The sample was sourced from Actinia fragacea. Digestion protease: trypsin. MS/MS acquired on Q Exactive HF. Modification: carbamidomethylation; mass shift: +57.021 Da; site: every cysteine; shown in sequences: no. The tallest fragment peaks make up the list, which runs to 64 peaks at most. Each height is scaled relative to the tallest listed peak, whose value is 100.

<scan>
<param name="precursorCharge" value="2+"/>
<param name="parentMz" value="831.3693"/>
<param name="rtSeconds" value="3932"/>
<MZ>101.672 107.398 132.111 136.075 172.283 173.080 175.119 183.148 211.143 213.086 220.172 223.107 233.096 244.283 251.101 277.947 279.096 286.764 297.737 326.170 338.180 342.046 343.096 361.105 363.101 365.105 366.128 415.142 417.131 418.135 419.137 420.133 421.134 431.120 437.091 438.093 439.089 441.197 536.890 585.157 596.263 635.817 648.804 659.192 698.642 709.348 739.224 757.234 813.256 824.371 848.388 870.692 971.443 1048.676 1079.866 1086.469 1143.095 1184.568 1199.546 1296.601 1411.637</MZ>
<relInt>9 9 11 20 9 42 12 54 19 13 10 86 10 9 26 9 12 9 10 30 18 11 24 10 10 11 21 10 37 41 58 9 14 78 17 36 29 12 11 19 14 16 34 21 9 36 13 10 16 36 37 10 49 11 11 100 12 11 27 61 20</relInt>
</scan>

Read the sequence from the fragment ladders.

The neutral mass is 1660.724 Da for the 2+ precursor at m/z 831.3693.

y series, reading in from the C-terminus, initial value water plus a proton (19.018):
y1 175.119: +156.101 = R
y2 338.180: +163.061 = Y
y4 596.263: +258.083 = tentatively E + E
y5 709.348: +113.085 = L/I
y6 824.371: +115.023 = D
y7 971.443: +147.072 = F
y8 1086.469: +115.026 = D
y9 1199.546: +113.077 = L/I
y10 1296.601: +97.055 = P
y11 1411.637: +115.036 = D
Subtract the last y ion from the whole peptide (MH+): 250.09 = a gap consistent with S + Y

In the b series, reading runs from the N-terminus and begins at a proton (1.007):
b2 251.101: +250.094 = a gap consistent with S + Y
b3 366.128: +115.027 = D

These steps get as far as {250.094}DPLDFDL{258.083}YR, leaving the gaps open. L stands for leucine or isoleucine, which have the same mass.

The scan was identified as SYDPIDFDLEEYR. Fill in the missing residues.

The gap of 250.094 is SY, calculated 250.095.
The gap of 258.083 is EE, calculated 258.085.
The peptide's calculated mass is 1660.726 Da.

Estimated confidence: confident
Fragment ions: imm Y (136.075), y_1 (175.119), a_2 (223.107), b_2 (251.101), int DPI (326.170), y_2 (338.180), b_3 (366.128), int DPID (441.197), y_4 (596.263), y_10^2 (648.804), y_5 (709.348), y_6 (824.371), y_7 (971.443), y_8 (1086.469), y_9 (1199.546), y_10 (1296.601), y_11 (1411.637)